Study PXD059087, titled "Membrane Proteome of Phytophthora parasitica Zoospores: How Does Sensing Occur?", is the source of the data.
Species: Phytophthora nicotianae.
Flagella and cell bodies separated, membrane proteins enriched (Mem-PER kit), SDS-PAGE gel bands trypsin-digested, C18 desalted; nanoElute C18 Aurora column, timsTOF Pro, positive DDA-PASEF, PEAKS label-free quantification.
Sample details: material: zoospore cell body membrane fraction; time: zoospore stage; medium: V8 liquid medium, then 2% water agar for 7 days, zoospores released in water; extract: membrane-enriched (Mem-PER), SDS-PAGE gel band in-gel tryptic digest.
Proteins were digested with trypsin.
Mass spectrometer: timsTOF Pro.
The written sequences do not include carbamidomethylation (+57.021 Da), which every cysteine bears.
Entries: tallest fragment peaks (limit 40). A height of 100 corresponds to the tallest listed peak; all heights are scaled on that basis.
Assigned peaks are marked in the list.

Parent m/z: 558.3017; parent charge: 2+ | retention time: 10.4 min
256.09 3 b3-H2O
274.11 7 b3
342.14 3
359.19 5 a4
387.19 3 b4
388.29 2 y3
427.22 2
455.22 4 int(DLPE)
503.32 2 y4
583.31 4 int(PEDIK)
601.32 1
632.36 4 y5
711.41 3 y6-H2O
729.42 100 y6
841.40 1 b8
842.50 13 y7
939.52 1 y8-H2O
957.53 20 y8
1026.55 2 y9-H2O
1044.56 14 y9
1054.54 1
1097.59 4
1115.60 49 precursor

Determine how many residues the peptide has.
Length: 10 residues.

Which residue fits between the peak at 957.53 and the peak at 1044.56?
A difference of 87.03 is observed; it matches serine (S), residue mass 87.03.

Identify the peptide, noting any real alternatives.
ASDLPEDIKK - high, 99%